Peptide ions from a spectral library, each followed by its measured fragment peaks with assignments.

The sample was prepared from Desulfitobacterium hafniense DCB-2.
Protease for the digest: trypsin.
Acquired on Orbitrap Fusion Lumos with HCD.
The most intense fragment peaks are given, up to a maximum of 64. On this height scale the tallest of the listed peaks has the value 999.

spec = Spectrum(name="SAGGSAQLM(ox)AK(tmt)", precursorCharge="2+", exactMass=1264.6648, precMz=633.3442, mz_array=np.array([101.07, 141.07, 145.06, 159.08, 178.25, 180.10, 183.08, 184.07, 186.09, 197.13, 198.09, 200.10, 202.08, 210.09, 216.10, 227.11, 228.10, 230.17, 242.15, 245.13, 255.11, 265.68, 269.13, 273.12, 281.13, 287.14, 297.12, 297.68, 299.14, 307.11, 315.13, 324.13, 325.12, 326.15, 342.14, 344.16, 360.15, 366.14, 368.16, 372.16, 376.28, 377.74, 378.14, 383.17, 395.17, 409.25, 413.18, 431.19, 447.32, 503.33, 530.35, 573.36, 594.35, 643.44, 707.44, 753.49, 754.47, 771.50, 818.47, 835.50, 842.53, 906.53, 929.57, 1043.61]), intensity_array=np.array([62, 57, 43, 207, 54, 45, 71, 127, 44, 50, 122, 150, 156, 124, 98, 93, 86, 251, 46, 70, 259, 55, 62, 181, 60, 85, 73, 43, 75, 111, 47, 71, 52, 69, 128, 42, 64, 46, 48, 80, 643, 78, 57, 44, 105, 95, 146, 63, 910, 136, 999, 69, 469, 927, 364, 55, 280, 335, 91, 132, 180, 59, 46, 56]), ann=["immonium Q", "b(2)-18", "internal GS", "b(2)", "", "", "", "internal GGS-18", "internal AGG", "", "b(3)-18", "internal AQ", "internal GGS", "", "b(3)", "", "", "intact tag", "internal QL", "a(4)", "b(4)-18", "", "internal SAQ-18", "b(4)", "", "internal SAQ", "", "", "", "", "", "", "", "", "b(5)-18", "internal GSAQ", "b(5)", "", "", "", "y(1)", "", "", "", "", "", "b(6)-18", "b(6)", "y(2)", "", "y(3)-64", "", "y(3)", "y(4)-64", "y(4)", "", "", "y(5)-64", "y(5)-17", "y(5)", "y(6)-64", "y(6)", "y(7)-64", "y(9)-64"])
Confidence in the match: firm, 99%

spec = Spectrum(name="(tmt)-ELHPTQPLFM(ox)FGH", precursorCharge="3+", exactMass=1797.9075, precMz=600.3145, mz_array=np.array([110.07, 120.08, 136.08, 155.08, 156.08, 171.11, 178.25, 178.25, 181.10, 183.15, 199.11, 211.14, 213.10, 230.17, 241.65, 246.17, 291.19, 301.21, 305.18, 331.22, 359.22, 360.17, 361.40, 373.53, 376.28, 381.24, 395.23, 400.28, 441.25, 443.21, 459.26, 468.26, 471.32, 472.30, 490.36, 509.55, 529.34, 534.73, 559.72, 572.36, 572.77, 576.40, 577.40, 581.36, 590.28, 609.36, 636.91, 677.44, 678.45, 790.53, 791.53, 800.41, 864.41, 865.41, 954.60, 1025.63, 1026.63, 1028.64, 1057.00, 1083.66, 1088.66, 1094.44, 1496.30, 1567.91]), intensity_array=np.array([348, 136, 81, 76, 598, 102, 75, 999, 89, 176, 67, 119, 213, 441, 65, 116, 134, 108, 103, 77, 396, 127, 67, 71, 246, 88, 331, 178, 146, 101, 117, 185, 281, 557, 88, 78, 104, 68, 77, 137, 68, 156, 156, 194, 79, 698, 67, 122, 162, 128, 179, 122, 83, 87, 96, 152, 269, 309, 74, 67, 78, 65, 75, 83]), ann=["immonium H", "immonium F", "", "", "y(1)", "", "", "", "", "", "", "", "y(2)", "intact tag", "", "", "", "", "b(3)(2+)", "a(1)", "b(1)", "y(3)", "", "", "", "", "b(5)-18(2+)", "", "", "y(4)-64", "b(6)-18(2+)", "b(6)(2+)", "", "b(2)", "", "", "", "", "", "", "", "", "", "a(3)", "y(5)-64", "b(3)", "", "", "", "", "", "y(7)-64", "y(7)", "y(7) M+1", "", "", "", "", "", "", "", "", "", ""])
Confidence in the match: good, 90%
Runners-up: (tmt)-ELHPTQP(ox)LFMFGH (speculative, 10%)